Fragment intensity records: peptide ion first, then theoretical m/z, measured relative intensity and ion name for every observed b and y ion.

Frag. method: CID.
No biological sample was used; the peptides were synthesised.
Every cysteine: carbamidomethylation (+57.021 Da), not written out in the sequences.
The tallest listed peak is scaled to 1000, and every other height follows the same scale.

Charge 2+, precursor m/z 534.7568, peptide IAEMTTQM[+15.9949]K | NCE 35
185.128   286 = b2+
262.131   2 = y4++
294.148   113 = y2+
312.655   48 = y5++
314.171   299 = b3+
378.175   9 = y6++
422.207   117 = y3+
442.696   343 = y7++
445.212   207 = b4+
478.215   117 = y8++
523.254   363 = y4+
546.259   48 = b5+
624.302   663 = y5+
647.307   34 = b6+
755.343   674 = y6+
775.365   55 = b7+
884.385   1000 = y7+
922.401   66 = b8+
955.422   242 = y8+

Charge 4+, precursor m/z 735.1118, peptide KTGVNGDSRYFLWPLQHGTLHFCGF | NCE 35
223.108   8 = y2+
230.150   5 = b2+
279.156   6 = b6++
287.171   7 = b3+
305.826   3 = b9+++
334.136   6 = y5++
359.164   4 = y9+++
360.181   7 = b10+++
380.185   11 = b8++
383.138   98 = y3+
386.240   10 = b4+
409.204   16 = b11+++
439.545   13 = y11+++
441.202   12 = y7++
458.236   12 = b9++
500.283   15 = b5+
508.925   18 = b13+++
530.207   102 = y4+
538.243   148 = y9++
539.767   41 = b10++
541.276   31 = b14+++
557.304   16 = b6+
602.272   29 = y10++
613.302   30 = b11++
620.640   21 = y15+++
621.656   27 = b16+++
658.814   25 = y11++
667.266   278 = y5+
667.343   278 = b17+++
669.844   121 = b12++
672.331   1000 = b7+
686.350   140 = b18+++
707.340   134 = y12++
720.032   96 = b19+++
727.028   62 = y17+++
759.363   14 = b8+
762.883   350 = b13++
780.350   34 = y6+
794.381   164 = y19+++
800.380   99 = y13++
803.413   321 = b21+++
811.410   23 = b14++
813.388   49 = y20+++
851.402   158 = y21+++
852.436   402 = b22+++
867.952   104 = b15++
881.397   60 = y7+
884.425   70 = y22+++
903.432   288 = y23+++
905.780   112 = b23+++
915.464   39 = b9+
924.787   98 = b24+++
930.456   42 = y15++
931.981   417 = b16++
937.115   769 = y24+++
1000.510   10 = b17++
1011.988   35 = y16++
1029.021   22 = b18++
1075.478   158 = y9+
1078.528   14 = b10+
1079.545   11 = b19++
1090.038   8 = y17++
1133.554   23 = y18++
1136.087   56 = b20++
1203.536   19 = y10+
1204.617   19 = b21++
1219.579   7 = y20++
1225.596   14 = b11+
1276.600   4 = y21++
1278.151   2 = b22++
1316.620   11 = y11+
1326.134   2 = y22++
1338.680   4 = b12+
1386.677   1 = b24++
1413.673   35 = y12+
1524.759   8 = b13+
1599.753   5 = y13+
1712.837   1 = y14+
1734.896   1 = b15+

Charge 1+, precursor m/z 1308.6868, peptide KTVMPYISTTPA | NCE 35
389.203   1 = y4+
460.259   7 = b4+
476.235   1 = y5+
557.312   5 = b5+
589.319   5 = y6+
720.375   40 = b6+
752.383   1 = y7+
833.459   202 = b7+
849.435   50 = y8+
920.491   79 = b8+
980.476   21 = y9+
1021.539   122 = b9+
1079.544   7 = y10+
1122.586   1000 = b10+
1180.592   5 = y11+
1219.639   41 = b11+

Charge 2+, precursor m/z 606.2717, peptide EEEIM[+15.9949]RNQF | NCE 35
259.092   61 = b2+
294.145   66 = y2+
356.166   6 = y5++
388.135   76 = b3+
402.681   3 = b6++
408.188   100 = y3+
412.708   171 = y6++
459.703   297 = b7++
477.229   66 = y7++
501.219   96 = b4+
523.732   1000 = b8++
541.750   25 = y8++
564.289   470 = y4+
648.255   71 = b5+
711.324   605 = y5+
804.356   70 = b6+
824.408   168 = y6+
918.399   112 = b7+
953.451   141 = y7+
1046.457   26 = b8+
1082.494   1 = y8+

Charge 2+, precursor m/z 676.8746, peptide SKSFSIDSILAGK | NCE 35
204.134   37 = y2+
216.134   172 = b2+
275.171   83 = y3+
303.166   75 = b3+
325.679   6 = b6++
352.203   3 = y7++
383.193   3 = b7++
388.255   98 = y4+
450.235   105 = b4+
452.261   6 = y9++
483.251   3 = b9++
501.340   37 = y5+
537.267   40 = b5+
569.311   12 = y11++
575.311   2 = b11++
588.372   289 = y6+
633.359   84 = y12++
650.351   121 = b6+
703.398   294 = y7+
765.378   154 = b7+
816.483   214 = y8+
852.410   15 = b8+
903.515   430 = y9+
965.494   74 = b9+
1050.583   387 = y10+
1078.578   104 = b10+
1137.615   1000 = y11+
1149.615   121 = b11+
1206.636   42 = b12+

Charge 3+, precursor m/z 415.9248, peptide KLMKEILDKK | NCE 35
138.108   4 = y2++
147.113   143 = y1+
187.117   9 = b3++
242.186   29 = b2+
251.165   5 = b4++
252.163   29 = y4++
275.208   667 = y2+
308.705   190 = y5++
315.686   65 = b5++
372.228   200 = b6++
373.226   264 = y6++
373.227   264 = b3+
390.235   162 = y3+
428.770   56 = b7++
437.274   32 = y7++
486.283   1000 = b8++
501.322   158 = b4+
502.794   307 = y8++
503.319   414 = y4+
550.331   492 = b9++
559.336   896 = y9++
616.403   102 = y5+
630.364   46 = b5+
743.448   28 = b6+
745.445   45 = y6+
856.532   17 = b7+
873.540   17 = y7+
971.559   71 = b8+
1004.581   1 = y8+

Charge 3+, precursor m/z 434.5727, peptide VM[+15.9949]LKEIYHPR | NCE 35
175.119   72 = y1+
205.119   77 = y3++
244.649   14 = b4++
247.111   123 = b2+
272.172   503 = y2+
286.651   76 = y4++
309.170   12 = b5++
343.193   169 = y5++
360.195   59 = b3+
365.712   33 = b6++
407.714   87 = y6++
409.231   437 = y3+
447.244   14 = b7++
471.761   119 = y7++
488.290   34 = b4+
515.773   188 = b8++
528.303   1000 = y8++
564.299   22 = b9++
572.294   227 = y4+
601.821   368 = y9++
617.333   93 = b5+
685.378   50 = y5+
730.417   99 = b6+
814.421   130 = y6+
893.480   59 = b7+
942.516   1 = y7+
1030.539   1 = b8+

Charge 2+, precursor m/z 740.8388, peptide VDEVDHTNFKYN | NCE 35
215.103   18 = b2+
296.124   126 = y2+
344.145   98 = b3+
348.153   1 = b6++
424.219   97 = y3+
443.214   29 = b4+
462.222   21 = y7++
519.736   15 = y8++
558.241   53 = b5+
569.270   46 = y9++
571.287   77 = y4+
593.280   103 = b10++
633.791   348 = y10++
674.812   1000 = b11++
685.330   75 = y5+
691.305   61 = y11++
695.299   136 = b6+
786.378   100 = y6+
796.347   82 = b7+
910.390   99 = b8+
923.437   148 = y7+
1038.464   133 = y8+
1057.458   325 = b9+
1137.532   26 = y9+
1185.553   341 = b10+
1266.575   8 = y10+
1348.617   1 = b11+
1381.602   2 = y11+

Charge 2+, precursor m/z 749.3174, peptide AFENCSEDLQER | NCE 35
219.113   59 = b2+
304.162   290 = y2+
348.155   88 = b3+
395.190   7 = y6++
432.220   696 = y3+
462.198   143 = b4+
518.722   42 = y8++
545.304   421 = y4+
575.743   171 = y9++
622.229   379 = b5+
640.265   527 = y10++
660.331   864 = y5+
709.261   102 = b6+
713.799   88 = y11++
789.374   393 = y6+
838.304   165 = b7+
876.406   1000 = y7+
953.331   245 = b8+
1036.436   491 = y8+
1066.415   237 = b9+
1150.479   733 = y9+
1194.473   207 = b10+
1279.522   153 = y10+
1323.516   151 = b11+

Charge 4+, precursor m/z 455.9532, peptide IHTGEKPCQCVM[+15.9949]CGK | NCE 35
147.113   26 = y1+
182.586   2 = y3++
204.134   21 = y2+
205.113   2 = b4++
251.150   46 = b2+
256.104   36 = y4++
305.638   27 = y5++
308.485   16 = b8+++
333.682   38 = b6++
351.171   47 = b9+++
352.198   28 = b3+
364.165   169 = y3+
385.653   76 = y6++
404.515   183 = b10+++
409.219   33 = b4+
428.517   775 = y10+++
449.683   499 = y7++
462.224   16 = b8++
471.531   30 = y11+++
486.549   141 = b12+++
490.538   18 = y12+++
511.200   1000 = y4+
524.221   96 = y13+++
526.253   103 = b9++
529.698   12 = y8++
538.262   34 = b5+
558.900   72 = b14+++
578.224   37 = y9++
606.268   948 = b10++
610.269   145 = y5+
655.803   127 = b11++
666.357   7 = b6+
706.793   8 = y11++
735.304   9 = y12++
770.299   24 = y6+
854.357   1 = y14++

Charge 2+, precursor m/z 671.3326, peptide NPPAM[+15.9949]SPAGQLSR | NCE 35
212.103   20 = b2+
262.151   19 = y2+
309.156   6 = b3+
316.180   14 = y6++
364.706   7 = y7++
375.235   30 = y3+
380.193   15 = b4+
408.222   3 = y8++
481.740   10 = y9++
503.294   34 = y4+
517.258   6 = y10++
527.228   31 = b5+
560.315   34 = y5+
565.785   632 = y11++
614.260   1000 = b6+
614.311   1000 = y12++
631.352   33 = y6+
711.313   5 = b7+
728.405   163 = y7+
782.350   10 = b8+
815.437   102 = y8+
839.372   6 = b9+
962.472   50 = y9+
967.430   13 = b10+
1033.510   39 = y10+
1080.514   23 = b11+
1130.562   201 = y11+
1167.546   8 = b12+
1227.615   1 = y12+

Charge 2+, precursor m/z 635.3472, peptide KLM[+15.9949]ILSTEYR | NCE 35
242.186   73 = b2+
308.199   24 = b5++
328.156   7 = y5++
338.182   1000 = y2+
351.715   2 = b6++
389.222   75 = b3+
402.238   19 = b7++
441.240   32 = y7++
467.225   75 = y3+
502.306   136 = b4+
514.758   40 = y8++
548.291   45 = b9++
568.273   195 = y4+
571.300   240 = y9++
615.390   229 = b5+
655.305   828 = y5+
702.422   56 = b6+
768.389   881 = y6+
803.470   29 = b7+
881.473   660 = y7+
932.512   574 = b8+
1028.508   546 = y8+
1095.575   69 = b9+
1141.592   414 = y9+